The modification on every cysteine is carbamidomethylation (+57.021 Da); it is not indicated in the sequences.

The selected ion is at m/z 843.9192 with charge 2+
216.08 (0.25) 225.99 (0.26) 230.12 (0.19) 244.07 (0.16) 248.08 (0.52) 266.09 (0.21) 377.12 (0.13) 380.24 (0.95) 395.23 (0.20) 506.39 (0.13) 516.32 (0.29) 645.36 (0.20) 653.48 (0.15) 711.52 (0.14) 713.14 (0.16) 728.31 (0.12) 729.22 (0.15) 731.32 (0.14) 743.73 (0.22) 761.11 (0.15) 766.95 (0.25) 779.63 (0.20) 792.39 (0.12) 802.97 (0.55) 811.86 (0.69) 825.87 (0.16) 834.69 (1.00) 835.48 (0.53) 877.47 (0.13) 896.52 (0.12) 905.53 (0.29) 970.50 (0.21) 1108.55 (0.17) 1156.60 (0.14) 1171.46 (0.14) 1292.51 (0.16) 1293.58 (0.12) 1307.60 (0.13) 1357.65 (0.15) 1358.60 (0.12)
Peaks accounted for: 380.24: y3 +PQK[+8.0142], 516.32: y4 +K[+8.0142], 645.36: y5 +E, 792.39: y6 +M[+15.9949], 905.53: y7 +L, 1292.51: y10 +EEE, 711.52: y11++ +E, 779.63: y12++ +K[+8.0142], 266.09: b2 +EK[+8.0142], 395.23: b3 +E, 1171.46: b9, 1307.60: b10 +K[+8.0142], 766.95: b12++ +PQ, 248.08: b2-H2O, 377.12: b3-H2O, 877.47: b7-H2O, 834.69: parent-H2O++, 1293.58: y10 M+1
Assignment: EK[+8.0142]EEEELM[+15.9949]EK[+8.0142]PQK[+8.0142], probability 0.99
PTMs: a heavy SILAC label on K2, oxidation on M8, a heavy SILAC label on K10 and a heavy SILAC label on K13; Chemical formula: C51[13C]18H115N11[15N]6O28S; Precursor mass error: -0.3 ppm; Source protein: Protein Red (IK, Q13123); Location: 182-194; Taxon: Homo sapiens; Neutral mass: 1685.824 Da; Residues whose order the peaks leave open: P11-Q12

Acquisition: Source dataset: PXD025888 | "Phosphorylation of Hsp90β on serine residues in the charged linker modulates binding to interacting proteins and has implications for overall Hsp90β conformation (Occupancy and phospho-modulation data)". The material is from Homo sapiens. For these measurements the instrument was Orbitrap Fusion. Fragment tolerance: 0.5 m/z.